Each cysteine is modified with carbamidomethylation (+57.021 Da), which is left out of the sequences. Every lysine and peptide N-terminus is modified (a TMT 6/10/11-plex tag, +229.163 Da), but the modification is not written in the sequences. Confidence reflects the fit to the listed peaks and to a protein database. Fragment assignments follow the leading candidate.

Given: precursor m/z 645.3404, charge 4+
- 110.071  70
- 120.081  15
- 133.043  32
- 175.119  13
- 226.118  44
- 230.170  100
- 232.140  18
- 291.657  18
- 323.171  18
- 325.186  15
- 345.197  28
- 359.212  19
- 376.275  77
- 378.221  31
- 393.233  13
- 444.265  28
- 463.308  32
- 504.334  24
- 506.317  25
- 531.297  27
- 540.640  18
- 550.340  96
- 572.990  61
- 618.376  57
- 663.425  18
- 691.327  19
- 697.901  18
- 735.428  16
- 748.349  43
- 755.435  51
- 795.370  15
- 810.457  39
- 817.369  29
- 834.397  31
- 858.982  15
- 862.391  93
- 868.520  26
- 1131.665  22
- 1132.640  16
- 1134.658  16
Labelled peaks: y1 +K (376.275), y2 +Q (504.334), y3 +N (618.376), y4 +H (755.435), y4²⁺ (378.221), y5 +I (868.520), y10²⁺ (697.901), y12²⁺ +PQ (810.457), y12³⁺ (540.640), y13²⁺ +P (858.982), y13³⁺ (572.990), b1 +D (345.197), b2 +V (444.265), b3 +S (531.297), b4 +C (691.327), b5 +G (748.349), b6 +N (862.391), a6 (834.397), internal PQ (226.118), internal PPQ (323.171), internal PQV (325.186), imm(H) (110.071), imm(C(cam)) (133.043), tag ion (230.170)
Proposed peptide: DVSCGNPPQVENAIIHNQK [very high]
Elemental formula: C104[13C]8H182N30[15N]2O35S
Error: -1.9 ppm
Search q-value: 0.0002
Neutral mass: 2577.332 Da

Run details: The sample was sourced from Bos taurus. Sample conditions: material: serum; time: 12-24 h after calving; mixed groups: retained placenta and physiologic puerperium samples plus pooled internal standard. Protease for the digest: trypsin. Acquired on Q Exactive.